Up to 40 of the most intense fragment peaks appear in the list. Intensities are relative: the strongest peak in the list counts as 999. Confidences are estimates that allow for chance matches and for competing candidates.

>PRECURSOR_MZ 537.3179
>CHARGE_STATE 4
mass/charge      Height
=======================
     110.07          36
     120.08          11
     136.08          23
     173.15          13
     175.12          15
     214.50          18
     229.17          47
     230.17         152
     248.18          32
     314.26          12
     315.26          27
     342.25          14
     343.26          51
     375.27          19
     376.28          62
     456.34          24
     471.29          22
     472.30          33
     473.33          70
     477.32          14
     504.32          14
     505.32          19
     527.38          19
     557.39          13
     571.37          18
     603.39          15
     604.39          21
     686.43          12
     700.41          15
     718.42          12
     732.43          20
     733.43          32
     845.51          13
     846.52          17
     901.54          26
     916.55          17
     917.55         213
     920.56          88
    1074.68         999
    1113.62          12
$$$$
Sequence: (tmt)-ILTEPK(tmt)GSC(cam)TQPK(tmt)
Match probability: 90%
Modifications: a TMT 6/10/11-plex tag on the N-terminus, a TMT 6/10/11-plex tag on K6, carbamidomethylation on C9 and a TMT 6/10/11-plex tag on K13
Chemical formula: C86[13C]12H167N20[15N]3O27S
Share of listed intensity explained: 18%
Cleavages seen: 6 of 12
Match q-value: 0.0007
Protein match: Lysine-specific demethylase 3A (KDM3A, Q9Y4C1)
Protein positions: 382-394
Species: Homo sapiens
Observed mass: 2145.242 Da
Order not fixed by the main ion series: P5-Q11
Annotated peaks: 376.28 (y1), 473.33 (y2), 343.26 (b1), 456.34 (b2), 557.39 (b3), 686.43 (b4), 315.26 (a1), 230.17 (intact tag)

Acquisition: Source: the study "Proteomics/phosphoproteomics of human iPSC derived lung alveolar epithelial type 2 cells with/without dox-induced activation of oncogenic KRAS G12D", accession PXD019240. Sample organism: Homo sapiens. Experimental condition: strain: iPSC line with NKX2-1 GFP and SFTPC tdTomato reporters; material: iPSC-derived alveolar epithelial type 2 cells; genotype: doxycycline-inducible KRAS G12D in AAVS1; extract: whole proteome; tmt mix: doxycycline vs vehicle. The sample was digested using trypsin. Run on Q Exactive HF-X. Processing: isotope clusters collapsed and converted to charge 1; other peaks left as measured.